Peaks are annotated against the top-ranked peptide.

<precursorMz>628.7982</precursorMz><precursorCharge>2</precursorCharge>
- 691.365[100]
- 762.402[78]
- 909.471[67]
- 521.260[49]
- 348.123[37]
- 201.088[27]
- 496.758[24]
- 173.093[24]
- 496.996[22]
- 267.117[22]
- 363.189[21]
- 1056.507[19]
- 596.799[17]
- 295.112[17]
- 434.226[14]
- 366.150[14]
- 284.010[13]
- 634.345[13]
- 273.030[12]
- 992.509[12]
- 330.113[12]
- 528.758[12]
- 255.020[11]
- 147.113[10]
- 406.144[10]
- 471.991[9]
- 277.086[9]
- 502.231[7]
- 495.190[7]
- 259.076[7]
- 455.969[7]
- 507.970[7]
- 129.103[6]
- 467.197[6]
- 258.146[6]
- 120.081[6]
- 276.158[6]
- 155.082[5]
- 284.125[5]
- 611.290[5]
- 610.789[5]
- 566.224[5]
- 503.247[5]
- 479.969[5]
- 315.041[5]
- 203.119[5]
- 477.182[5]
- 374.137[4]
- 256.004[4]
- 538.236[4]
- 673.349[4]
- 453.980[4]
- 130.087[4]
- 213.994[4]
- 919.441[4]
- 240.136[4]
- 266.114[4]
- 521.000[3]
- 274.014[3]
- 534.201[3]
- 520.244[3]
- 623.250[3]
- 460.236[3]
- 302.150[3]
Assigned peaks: Imm-F = 120.081; y1-H2O = 129.103; y1-NH3 = 130.087; y1 = 147.113; a2 = 173.093; b2 = 201.088; y2-H2O = 258.146; internal EM(ox)-H2O = 259.076; internal M(ox)F-CO = 267.117; y2 = 276.158; internal EM(ox) = 277.086; b3-CH4SO = 284.125; internal M(ox)F = 295.112; b3-H2O = 330.113; b3 = 348.123; y3 = 363.189; internal M(ox)FA = 366.150; y4 = 434.226; a4 = 467.197; b4-H2O = 477.182; b4 = 495.190; y10-CH4SO++ = 496.758; b5-CH4SO = 502.231; y5-H2O = 503.247; y10-NH3++ = 520.244; y5 = 521.260; y10++ = 528.758; precursor-CH4SO++ = 596.799; b6 = 623.250; y6 = 634.345; y7-H2O = 673.349; y7 = 691.365; y8 = 762.402; y9 = 909.471; y10-CH4SO = 992.509; y10 = 1056.507
Call: AEM(ox)FAGISASEK
Match confidence: 99%
Modified residues: oxidation on M3; Calculated monoisotopic mass: 1255.5755 Da; Mass error: +5.1 ppm; Share of listed intensity explained: 80%; Protein match: Aryl hydrocarbon receptor nuclear translocator 2 (ARNT2, Q9HBZ2)

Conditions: The sample was obtained from Homo sapiens. These are HCD spectra.